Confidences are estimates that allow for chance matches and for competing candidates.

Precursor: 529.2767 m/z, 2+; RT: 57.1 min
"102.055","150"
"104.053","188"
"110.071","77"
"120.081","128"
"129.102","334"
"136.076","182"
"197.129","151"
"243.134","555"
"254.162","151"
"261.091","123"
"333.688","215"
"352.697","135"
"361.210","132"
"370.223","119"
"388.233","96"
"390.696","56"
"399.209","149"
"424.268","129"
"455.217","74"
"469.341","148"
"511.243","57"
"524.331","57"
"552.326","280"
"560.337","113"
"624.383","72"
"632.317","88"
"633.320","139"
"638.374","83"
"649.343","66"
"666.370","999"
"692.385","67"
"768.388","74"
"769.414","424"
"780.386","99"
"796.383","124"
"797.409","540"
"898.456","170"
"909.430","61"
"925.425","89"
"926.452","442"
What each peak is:
immonium E: 102.055
immonium M: 104.053
y2-H2O: 243.134
b2: 254.162
int. ME: 261.091
b6++: 333.688
b7-NH3++: 390.696
b7++: 399.209
b4: 424.268
b8-NH3++: 455.217
a5: 524.331
b5: 552.326
a6: 638.374
b6-NH3: 649.343
b6: 666.370
a7: 769.414
b7-NH3: 780.386
b7: 797.409
a8: 898.456
b8-NH3: 909.430
b8: 926.452
Suggested sequence: RPGLQNMEL (prob. 99%)
Monoisotopic mass: 1056.5386 Da
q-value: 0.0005
Species: Homo sapiens

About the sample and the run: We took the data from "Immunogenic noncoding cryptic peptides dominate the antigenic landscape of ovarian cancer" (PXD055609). The specimen is from Homo sapiens. No protease was added before measurement. Fragment spectra were generated by HCD and measured on Orbitrap Eclipse.